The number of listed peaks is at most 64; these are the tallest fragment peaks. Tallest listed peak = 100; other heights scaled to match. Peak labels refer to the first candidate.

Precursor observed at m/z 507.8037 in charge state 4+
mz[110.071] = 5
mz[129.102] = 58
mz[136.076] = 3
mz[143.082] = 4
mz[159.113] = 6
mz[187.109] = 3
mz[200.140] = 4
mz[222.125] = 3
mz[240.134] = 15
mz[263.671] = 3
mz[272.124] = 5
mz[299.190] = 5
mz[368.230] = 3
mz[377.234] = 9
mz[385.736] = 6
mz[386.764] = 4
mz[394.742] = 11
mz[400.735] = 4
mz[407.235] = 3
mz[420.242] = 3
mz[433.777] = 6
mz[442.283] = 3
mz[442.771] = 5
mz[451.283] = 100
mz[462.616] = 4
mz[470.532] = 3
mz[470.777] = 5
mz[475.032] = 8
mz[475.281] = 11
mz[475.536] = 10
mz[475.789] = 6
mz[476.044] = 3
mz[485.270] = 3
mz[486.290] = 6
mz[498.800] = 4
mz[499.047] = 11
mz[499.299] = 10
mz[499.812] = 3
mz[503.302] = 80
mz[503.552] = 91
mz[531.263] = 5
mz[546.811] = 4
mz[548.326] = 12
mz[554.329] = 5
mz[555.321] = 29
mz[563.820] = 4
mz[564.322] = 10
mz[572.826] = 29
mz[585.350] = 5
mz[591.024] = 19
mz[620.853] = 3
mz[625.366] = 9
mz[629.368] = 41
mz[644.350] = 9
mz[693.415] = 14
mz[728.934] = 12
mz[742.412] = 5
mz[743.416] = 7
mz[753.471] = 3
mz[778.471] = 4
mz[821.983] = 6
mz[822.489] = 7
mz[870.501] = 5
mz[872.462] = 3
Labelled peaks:
y6++: 386.764
y7++ +E: 451.283
y9++ +QD: 572.826
y10++ +L: 629.368
y11++ +K: 693.415
y11+++: 462.616
y12++ +A: 728.934
y12+++: 486.290
y13++ +V: 778.471
y14++ +S: 821.983
y14+++: 548.326
y15+++ +K: 591.024
b10++: 564.322
y3-NH3++: 200.140
y7-H2O++: 442.283
y7-NH3++: 442.771
y9-H2O++: 563.820
y10-NH3++: 620.853
b2-H2O: 240.134
b3-H2O: 368.230
b5-H2O: 554.329
b5-NH3: 555.321
b6-H2O: 625.366
b7-H2O: 753.471
b7-H2O++: 377.234
b8-H2O++: 433.777
parent-H2O++++: 503.302
parent-NH3++++: 503.552
int SV-CO: 159.113
int SV: 187.109
int KLQD: 485.270
y14++ isotope: 822.489
Leading candidate: EKKSVAKLQDERTVRKI (confidence 99%)
Modifications: none; Monoisotopic mass: 2027.1851 Da; Precursor error: +0.3 ppm; Matched intensity: 70%; Order not fixed by the main ion series: E1-K2, Q9-D10, R12-I17

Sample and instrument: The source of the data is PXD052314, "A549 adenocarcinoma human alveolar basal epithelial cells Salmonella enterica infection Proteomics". Organisms in this study: Escherichia coli and Homo sapiens. Experimental condition: strain: A549; material: cells. No protease step here; the peptides were measured undigested. Instrument and fragmentation method: Orbitrap Exploris 480, HCD.